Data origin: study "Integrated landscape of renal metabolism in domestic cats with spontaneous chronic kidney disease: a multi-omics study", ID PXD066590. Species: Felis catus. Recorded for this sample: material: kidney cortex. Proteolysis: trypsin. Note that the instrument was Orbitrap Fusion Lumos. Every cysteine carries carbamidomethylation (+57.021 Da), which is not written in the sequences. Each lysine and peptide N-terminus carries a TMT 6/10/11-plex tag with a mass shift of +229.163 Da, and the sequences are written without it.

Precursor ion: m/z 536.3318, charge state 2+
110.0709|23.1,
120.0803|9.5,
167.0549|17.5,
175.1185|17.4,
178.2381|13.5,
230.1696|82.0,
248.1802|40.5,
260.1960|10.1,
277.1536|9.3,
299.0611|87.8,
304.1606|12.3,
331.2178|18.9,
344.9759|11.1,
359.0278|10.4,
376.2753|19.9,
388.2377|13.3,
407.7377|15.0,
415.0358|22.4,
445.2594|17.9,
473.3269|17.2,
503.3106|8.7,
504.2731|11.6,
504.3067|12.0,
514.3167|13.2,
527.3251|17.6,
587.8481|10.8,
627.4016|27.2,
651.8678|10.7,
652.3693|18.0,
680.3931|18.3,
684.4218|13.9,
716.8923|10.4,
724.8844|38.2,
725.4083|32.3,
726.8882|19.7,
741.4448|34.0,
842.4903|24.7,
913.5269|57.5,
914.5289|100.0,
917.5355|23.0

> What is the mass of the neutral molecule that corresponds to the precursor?
1070.649 Da, where the mass equals 2 times (m/z − 1.00728).

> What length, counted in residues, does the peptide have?
It contains 7 residues.

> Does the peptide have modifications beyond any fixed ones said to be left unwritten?
Nope.

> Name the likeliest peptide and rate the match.
TGGPGPK [near certain, 98%]

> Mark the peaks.
376.2753 = y1+ | 473.3269 = y2+ | 627.4016 = y4+ | 684.4218 = y5+ | 741.4448 = y6+ | 331.2178 = b1+ | 388.2377 = b2+ | 445.2594 = b3+ | 527.3251 = prec-H2O++ | 230.1696 = tag ion

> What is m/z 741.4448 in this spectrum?
At m/z 741.4448 the ion is y6+, which denotes the last 6 residues (GGPGPK), charge 1+.

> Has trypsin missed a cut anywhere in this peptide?
None were missed.

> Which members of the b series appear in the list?
b1, b2 and b3.